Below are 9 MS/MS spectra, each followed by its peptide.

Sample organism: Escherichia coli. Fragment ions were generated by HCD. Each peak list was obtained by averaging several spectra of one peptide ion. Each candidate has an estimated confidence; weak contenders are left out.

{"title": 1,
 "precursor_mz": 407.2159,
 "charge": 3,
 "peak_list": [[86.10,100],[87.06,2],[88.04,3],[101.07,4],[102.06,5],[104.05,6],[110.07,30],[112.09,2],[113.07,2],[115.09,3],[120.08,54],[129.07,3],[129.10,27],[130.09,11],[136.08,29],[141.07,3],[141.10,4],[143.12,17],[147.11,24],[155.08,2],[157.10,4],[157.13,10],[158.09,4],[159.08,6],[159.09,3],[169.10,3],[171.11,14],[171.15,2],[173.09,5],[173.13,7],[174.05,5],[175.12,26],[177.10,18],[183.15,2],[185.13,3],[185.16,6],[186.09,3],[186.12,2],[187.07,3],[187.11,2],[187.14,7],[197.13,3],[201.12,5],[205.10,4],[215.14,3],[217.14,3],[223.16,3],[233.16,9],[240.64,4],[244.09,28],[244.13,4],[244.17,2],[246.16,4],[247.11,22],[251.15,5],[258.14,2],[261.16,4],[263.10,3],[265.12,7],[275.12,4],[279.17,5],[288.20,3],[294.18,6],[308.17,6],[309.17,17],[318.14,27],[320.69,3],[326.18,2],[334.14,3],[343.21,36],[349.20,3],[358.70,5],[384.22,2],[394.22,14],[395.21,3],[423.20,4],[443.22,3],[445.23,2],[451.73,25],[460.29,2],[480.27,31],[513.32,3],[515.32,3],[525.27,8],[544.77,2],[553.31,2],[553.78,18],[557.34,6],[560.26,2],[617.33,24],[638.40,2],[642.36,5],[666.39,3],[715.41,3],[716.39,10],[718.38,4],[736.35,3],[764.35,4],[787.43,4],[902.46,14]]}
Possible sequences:
* LGFN[Deamidated]AVHHPAR (99%)
Chemical formula: C55H82N18O14
Matched peaks:
m/z 86.10: immonium L/I
m/z 110.07: immonium H
m/z 112.09: immonium R-NH3
m/z 120.08: immonium F
m/z 141.10: int. PA-CO
m/z 143.12: a2
m/z 158.09: y1-NH3
m/z 159.08: int. N[Deamidated]A-CO
m/z 169.10: int. PA
m/z 171.11: b2
m/z 175.12: y1
m/z 177.10: int. GF-CO
m/z 187.07: int. N[Deamidated]A
m/z 205.10: int. GF
m/z 240.64: y4 2+
m/z 246.16: y2
m/z 263.10: int. FN[Deamidated]
m/z 275.12: int. HH
m/z 308.17: int. AVH
m/z 309.17: y5 2+
m/z 326.18: y3-NH3
m/z 334.14: int. FN[Deamidated]A
m/z 343.21: y3
m/z 358.70: y6 2+
m/z 394.22: y7 2+
m/z 423.20: int. N[Deamidated]AVH
m/z 443.22: y8-NH3 2+
m/z 445.23: int. AVHH
m/z 451.73: y8 2+
m/z 480.27: y4
m/z 525.27: y9 2+
m/z 553.78: y10 2+
m/z 617.33: y5
m/z 716.39: y6
m/z 787.43: y7
m/z 902.46: y8

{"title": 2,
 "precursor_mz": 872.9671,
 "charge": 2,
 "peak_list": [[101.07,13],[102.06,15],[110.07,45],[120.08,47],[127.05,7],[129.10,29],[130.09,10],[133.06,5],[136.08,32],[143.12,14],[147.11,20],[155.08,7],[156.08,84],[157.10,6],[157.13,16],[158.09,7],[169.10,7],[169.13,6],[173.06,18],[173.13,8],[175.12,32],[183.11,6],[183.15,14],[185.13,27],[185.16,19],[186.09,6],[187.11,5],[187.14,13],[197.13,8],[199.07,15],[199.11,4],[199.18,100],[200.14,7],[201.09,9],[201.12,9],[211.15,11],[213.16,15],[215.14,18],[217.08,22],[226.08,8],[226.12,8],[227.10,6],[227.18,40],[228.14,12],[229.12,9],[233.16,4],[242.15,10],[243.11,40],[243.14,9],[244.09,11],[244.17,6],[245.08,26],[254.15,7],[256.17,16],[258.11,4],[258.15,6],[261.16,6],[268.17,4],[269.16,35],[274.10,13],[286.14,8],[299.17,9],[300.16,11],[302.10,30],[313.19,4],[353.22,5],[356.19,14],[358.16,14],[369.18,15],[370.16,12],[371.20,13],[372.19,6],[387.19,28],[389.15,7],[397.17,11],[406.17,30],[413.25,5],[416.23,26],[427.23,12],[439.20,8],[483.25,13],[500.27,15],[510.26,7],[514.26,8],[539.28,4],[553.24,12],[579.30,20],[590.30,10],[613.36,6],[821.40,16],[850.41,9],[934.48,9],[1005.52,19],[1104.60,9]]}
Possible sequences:
* LLGN[Deamidated]ELVAINQYFLH (99%)
Chemical formula: C82H125N19O23
Matched peaks:
m/z 101.07: immonium Q
m/z 102.06: immonium E
m/z 110.07: immonium H
m/z 120.08: immonium F
m/z 136.08: immonium Y
m/z 156.08: y1
m/z 199.18: a2
m/z 227.18: b2
m/z 269.16: y2
m/z 286.14: int. LGN[Deamidated]
m/z 299.17: int. AIN
m/z 302.10: int. GN[Deamidated]E
m/z 356.19: int. INQ
m/z 358.16: int. N[Deamidated]EL
m/z 406.17: int. NQY
m/z 413.25: int. ELVA
m/z 416.23: y3
m/z 427.23: int. AINQ
m/z 439.20: int. QYF
m/z 510.26: b5-H2O
m/z 553.24: int. NQYF
m/z 579.30: y4
m/z 821.40: y6
m/z 934.48: y7
m/z 1005.52: y8
m/z 1104.60: y9

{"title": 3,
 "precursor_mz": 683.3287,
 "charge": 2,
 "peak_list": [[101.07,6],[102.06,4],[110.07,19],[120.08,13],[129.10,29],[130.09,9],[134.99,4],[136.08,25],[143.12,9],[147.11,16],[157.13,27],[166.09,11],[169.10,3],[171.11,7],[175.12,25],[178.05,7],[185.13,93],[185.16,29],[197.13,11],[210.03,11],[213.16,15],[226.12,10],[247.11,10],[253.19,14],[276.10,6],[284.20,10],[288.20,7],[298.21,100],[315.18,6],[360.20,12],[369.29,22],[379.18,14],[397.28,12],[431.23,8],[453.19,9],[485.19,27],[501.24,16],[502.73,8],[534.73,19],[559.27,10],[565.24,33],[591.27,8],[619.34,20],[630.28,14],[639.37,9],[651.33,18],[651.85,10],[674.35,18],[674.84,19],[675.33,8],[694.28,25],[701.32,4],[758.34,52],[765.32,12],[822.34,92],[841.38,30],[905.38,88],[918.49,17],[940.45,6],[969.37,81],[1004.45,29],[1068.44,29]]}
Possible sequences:
* LALVM[Oxidation]GAEGEGM[Oxidation]R (99%)
Chemical formula: C55H96N16O20S2
Matched peaks:
m/z 102.06: immonium E
m/z 157.13: a2
m/z 175.12: y1
m/z 185.13: b2
m/z 185.16: int. LV-CO
m/z 213.16: int. LV
m/z 247.11: int. VM[Oxidation]
m/z 276.10: int. M[Oxidation]GA
m/z 284.20: int. ALV
m/z 298.21: b3
m/z 315.18: y3-CH4SO
m/z 360.20: int. LVM[Oxidation]
m/z 369.29: a4
m/z 379.18: y3
m/z 397.28: b4
m/z 431.23: int. ALVM[Oxidation]
m/z 453.19: y9-CH4SO 2+
m/z 485.19: y9 2+
m/z 501.24: y5-CH4SO
m/z 502.73: y10-CH4SO 2+
m/z 534.73: y10 2+
m/z 559.27: y11-CH4SO 2+
m/z 565.24: y5
m/z 591.27: y11 2+
m/z 630.28: y6-CH4SO
m/z 651.33: prec-CH4SO 2+
m/z 694.28: y6
m/z 701.32: y7-CH4SO
m/z 758.34: y8-CH4SO
m/z 765.32: y7
m/z 822.34: y8
m/z 905.38: y9-CH4SO
m/z 969.37: y9
m/z 1004.45: y10-CH4SO
m/z 1068.44: y10

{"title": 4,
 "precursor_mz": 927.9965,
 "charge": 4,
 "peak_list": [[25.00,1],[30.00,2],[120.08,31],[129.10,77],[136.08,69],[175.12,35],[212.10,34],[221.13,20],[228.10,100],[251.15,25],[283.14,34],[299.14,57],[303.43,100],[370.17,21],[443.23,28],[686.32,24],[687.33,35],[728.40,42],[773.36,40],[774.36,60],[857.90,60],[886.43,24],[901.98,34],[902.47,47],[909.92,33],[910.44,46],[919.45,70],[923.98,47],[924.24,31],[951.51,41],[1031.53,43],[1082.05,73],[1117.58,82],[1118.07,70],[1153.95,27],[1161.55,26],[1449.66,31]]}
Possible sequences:
* LHEIRTQLVEQKATC[Carbamidomethyl]VFAEPQFRPAVVESVAR (90%)
Chemical formula: C164H266N48O48S
Matched peaks:
m/z 120.08: immonium F
m/z 175.12: y1
m/z 251.15: b2
m/z 728.40: y13 2+
m/z 901.98: y16 2+
m/z 902.47: y16 2+ iso1
m/z 951.51: y17 2+
m/z 1031.53: y18 2+
m/z 1082.05: y19 2+
m/z 1117.58: y20 2+
m/z 1118.07: y20 2+ iso1

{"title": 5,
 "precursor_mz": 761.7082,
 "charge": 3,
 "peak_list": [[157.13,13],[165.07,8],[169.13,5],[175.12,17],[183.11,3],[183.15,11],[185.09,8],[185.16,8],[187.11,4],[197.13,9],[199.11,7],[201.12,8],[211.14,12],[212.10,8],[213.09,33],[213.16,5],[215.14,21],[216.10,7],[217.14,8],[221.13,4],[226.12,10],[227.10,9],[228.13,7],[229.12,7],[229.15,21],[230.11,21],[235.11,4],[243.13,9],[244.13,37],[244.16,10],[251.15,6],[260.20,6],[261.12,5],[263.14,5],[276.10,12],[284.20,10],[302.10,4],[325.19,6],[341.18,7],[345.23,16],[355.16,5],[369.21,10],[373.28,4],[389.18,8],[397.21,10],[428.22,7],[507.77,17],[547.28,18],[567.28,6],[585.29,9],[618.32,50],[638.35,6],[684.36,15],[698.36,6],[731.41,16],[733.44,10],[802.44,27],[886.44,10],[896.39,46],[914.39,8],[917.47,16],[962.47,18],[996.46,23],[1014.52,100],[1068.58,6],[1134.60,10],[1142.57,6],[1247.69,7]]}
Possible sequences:
* LAVADDVIDNN[Deamidated]GAPDAIASDVAR (85%)
* LAVADDVIDN[Deamidated]NGAPDAIASDVAR (15%)
The fragments leave the site open.
Chemical formula: C95H155N27O38
Matched peaks, taking the likeliest candidate:
m/z 157.13: a2
m/z 175.12: y1
m/z 226.12: int. GAP
m/z 284.20: b3
m/z 302.10: int. ADD
m/z 345.23: y3
m/z 355.16: int. APDA
m/z 397.21: int. PDAI
m/z 507.77: y10 2+
m/z 547.28: y5
m/z 567.28: b6-H2O
m/z 585.29: b6
m/z 618.32: y6
m/z 684.36: b7
m/z 731.41: y7
m/z 802.44: y8
m/z 917.47: y9
m/z 1014.52: y10

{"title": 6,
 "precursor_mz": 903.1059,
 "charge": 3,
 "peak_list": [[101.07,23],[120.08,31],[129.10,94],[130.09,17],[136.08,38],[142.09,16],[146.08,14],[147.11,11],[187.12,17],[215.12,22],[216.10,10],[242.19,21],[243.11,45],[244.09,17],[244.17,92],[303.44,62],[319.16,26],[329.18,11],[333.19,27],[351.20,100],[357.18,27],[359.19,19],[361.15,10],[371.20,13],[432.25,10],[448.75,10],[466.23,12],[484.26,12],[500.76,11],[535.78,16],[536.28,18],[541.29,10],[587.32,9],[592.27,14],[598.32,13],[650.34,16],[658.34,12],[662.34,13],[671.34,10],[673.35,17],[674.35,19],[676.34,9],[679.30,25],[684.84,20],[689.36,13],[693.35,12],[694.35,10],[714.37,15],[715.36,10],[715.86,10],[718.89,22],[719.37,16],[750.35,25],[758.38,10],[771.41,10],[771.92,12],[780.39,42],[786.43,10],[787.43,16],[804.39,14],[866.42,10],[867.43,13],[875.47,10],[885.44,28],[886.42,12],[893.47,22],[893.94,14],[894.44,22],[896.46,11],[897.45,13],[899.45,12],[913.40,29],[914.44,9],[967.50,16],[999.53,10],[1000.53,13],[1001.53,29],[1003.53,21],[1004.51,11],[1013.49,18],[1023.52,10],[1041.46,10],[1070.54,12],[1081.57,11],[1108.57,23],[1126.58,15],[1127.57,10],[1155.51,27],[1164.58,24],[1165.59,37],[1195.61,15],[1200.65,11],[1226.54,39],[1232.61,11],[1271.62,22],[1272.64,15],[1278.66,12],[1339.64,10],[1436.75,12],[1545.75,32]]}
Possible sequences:
* LGKTSYSEFLNQLANQYASC[Carbamidomethyl]LKGD (99%)
Chemical formula: C118H183N31O40S
Matched peaks:
m/z 101.07: immonium Q
m/z 120.08: immonium F
m/z 136.08: immonium Y
m/z 319.16: y3
m/z 361.15: int. SC[Carbamidomethyl]L
m/z 432.25: y4
m/z 592.27: y5
m/z 650.34: b6
m/z 679.30: y6
m/z 684.84: b12 2+
m/z 719.37: b7-H2O
m/z 750.35: y7
m/z 866.42: b8
m/z 913.40: y8
m/z 1013.49: b9
m/z 1041.46: y9
m/z 1108.57: b10-H2O
m/z 1126.58: b10
m/z 1127.57: b10 iso1
m/z 1155.51: y10
m/z 1226.54: y11
m/z 1339.64: y12

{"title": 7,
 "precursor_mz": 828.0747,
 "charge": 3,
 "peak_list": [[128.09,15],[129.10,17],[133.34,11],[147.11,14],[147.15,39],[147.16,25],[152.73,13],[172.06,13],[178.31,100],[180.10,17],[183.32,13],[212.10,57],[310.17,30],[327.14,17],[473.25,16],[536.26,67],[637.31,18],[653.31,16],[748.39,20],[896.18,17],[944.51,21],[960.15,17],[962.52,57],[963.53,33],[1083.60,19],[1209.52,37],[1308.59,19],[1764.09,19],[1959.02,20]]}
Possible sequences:
* KGYIANTLTPN[Deamidated]VGDANSQTPEYK (90%)
Chemical formula: C108H168N28O39
Matched peaks:
m/z 129.10: y1-H2O
m/z 147.11: y1
m/z 310.17: y2
m/z 473.25: b9-NH3 2+
m/z 536.26: y4
m/z 637.31: y5
m/z 748.39: b7
m/z 944.51: b9-H2O
m/z 962.52: b9
m/z 963.53: b9 iso1
m/z 1209.52: y11
m/z 1308.59: y12

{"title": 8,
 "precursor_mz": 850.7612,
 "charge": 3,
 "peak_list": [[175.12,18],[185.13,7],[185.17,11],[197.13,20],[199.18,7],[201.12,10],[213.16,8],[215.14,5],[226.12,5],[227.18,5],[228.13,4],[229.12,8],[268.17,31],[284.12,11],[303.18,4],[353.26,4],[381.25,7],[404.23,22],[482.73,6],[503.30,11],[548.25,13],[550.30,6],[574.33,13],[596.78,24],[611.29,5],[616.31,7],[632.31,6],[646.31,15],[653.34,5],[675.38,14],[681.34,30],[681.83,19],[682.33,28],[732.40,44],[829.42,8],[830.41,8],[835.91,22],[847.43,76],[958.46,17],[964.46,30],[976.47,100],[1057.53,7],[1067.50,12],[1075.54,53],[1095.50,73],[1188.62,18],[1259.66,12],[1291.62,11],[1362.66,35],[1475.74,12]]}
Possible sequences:
* LIEHGMPGEMPVAIVEN[Deamidated]GTAVTQR (99%)
Chemical formula: C109H180N30O36S2
Matched peaks:
m/z 175.12: y1
m/z 185.13: int. AI
m/z 185.17: int. IV-CO
m/z 197.13: int. PV
m/z 199.18: a2
m/z 201.12: int. VT
m/z 213.16: int. IV
m/z 227.18: b2
m/z 229.12: int. VE
m/z 268.17: int. PVA
m/z 284.12: int. PGE
m/z 303.18: y2
m/z 381.25: int. PVAI
m/z 404.23: y3
m/z 482.73: b9 2+
m/z 503.30: y4
m/z 548.25: b10 2+
m/z 550.30: b5
m/z 574.33: y5
m/z 596.78: b11 2+
m/z 611.29: int. PGEMPV
m/z 646.31: b12 2+
m/z 653.34: a6
m/z 675.38: y6
m/z 681.34: b6
m/z 681.83: b13 2+
m/z 682.33: b13 2+ iso1
m/z 732.40: y7
m/z 829.42: y8-H2O
m/z 830.41: y8-H2O iso1
m/z 847.43: y8
m/z 958.46: y9-H2O
m/z 964.46: b9
m/z 976.47: y9
m/z 1057.53: y10-H2O
m/z 1067.50: a10
m/z 1075.54: y10
m/z 1095.50: b10
m/z 1188.62: y11
m/z 1259.66: y12
m/z 1291.62: b12
m/z 1362.66: b13
m/z 1475.74: b14

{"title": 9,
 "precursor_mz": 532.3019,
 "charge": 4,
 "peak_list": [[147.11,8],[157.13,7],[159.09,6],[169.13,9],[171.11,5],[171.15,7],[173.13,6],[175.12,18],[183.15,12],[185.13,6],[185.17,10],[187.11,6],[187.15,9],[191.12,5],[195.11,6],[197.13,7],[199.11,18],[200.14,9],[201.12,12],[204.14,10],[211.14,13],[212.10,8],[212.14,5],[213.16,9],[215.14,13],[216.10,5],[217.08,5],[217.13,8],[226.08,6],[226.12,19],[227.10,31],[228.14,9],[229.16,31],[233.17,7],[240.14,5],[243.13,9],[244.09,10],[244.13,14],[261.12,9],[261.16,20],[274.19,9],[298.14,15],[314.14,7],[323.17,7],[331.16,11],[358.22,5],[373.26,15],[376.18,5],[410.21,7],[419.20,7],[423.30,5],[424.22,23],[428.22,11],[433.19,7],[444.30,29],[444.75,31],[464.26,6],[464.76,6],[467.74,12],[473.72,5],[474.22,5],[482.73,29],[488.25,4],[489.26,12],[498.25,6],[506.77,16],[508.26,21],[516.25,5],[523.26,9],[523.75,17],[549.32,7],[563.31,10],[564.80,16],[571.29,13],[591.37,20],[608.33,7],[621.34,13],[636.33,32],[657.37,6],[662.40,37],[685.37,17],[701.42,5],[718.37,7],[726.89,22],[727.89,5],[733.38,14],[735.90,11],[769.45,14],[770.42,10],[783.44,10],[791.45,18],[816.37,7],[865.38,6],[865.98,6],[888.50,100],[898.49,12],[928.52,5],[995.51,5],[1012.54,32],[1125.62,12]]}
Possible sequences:
* LEKGEVLENLIPEAFAVVR (99%)
Chemical formula: C97H160N24O29
Matched peaks:
m/z 175.12: y1
m/z 215.14: a2
m/z 243.13: b2
m/z 274.19: y2
m/z 298.14: int. PEA
m/z 373.26: y3
m/z 419.20: int. EAFA
m/z 444.30: y4
m/z 444.75: y8 2+
m/z 498.25: b9-NH3 2+
m/z 506.77: b9 2+
m/z 516.25: int. PEAFA
m/z 549.32: y10-NH3 2+
m/z 563.31: b10 2+
m/z 591.37: y5
m/z 662.40: y6
m/z 769.45: b7
m/z 791.45: y7
m/z 888.50: y8
m/z 898.49: b8
m/z 995.51: b9-NH3
m/z 1012.54: b9
m/z 1125.62: b10